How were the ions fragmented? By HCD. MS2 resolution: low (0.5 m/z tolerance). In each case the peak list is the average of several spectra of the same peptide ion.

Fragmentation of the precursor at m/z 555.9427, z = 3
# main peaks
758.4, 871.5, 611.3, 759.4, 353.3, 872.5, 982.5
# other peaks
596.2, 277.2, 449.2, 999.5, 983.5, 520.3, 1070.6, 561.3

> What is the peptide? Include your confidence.
#1 MTESFAQLFEESL(+6)K: near certain, 99%

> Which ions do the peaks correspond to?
{"y3": 353.3, "b4": 449.2, "b5": 596.2, "y5": 611.3, "y6": 758.4, "y6 M+1": 759.4, "y7": 871.5, "y7 M+1": 872.5, "y8-NH3": 982.5, "y8-NH3 M+1": 983.5, "y8": 999.5, "y9": 1070.6}

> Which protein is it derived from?
Small ribosomal subunit protein bS1 (rpsA, P0AG67), residues 1 to 14.

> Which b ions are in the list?
b4 and b5.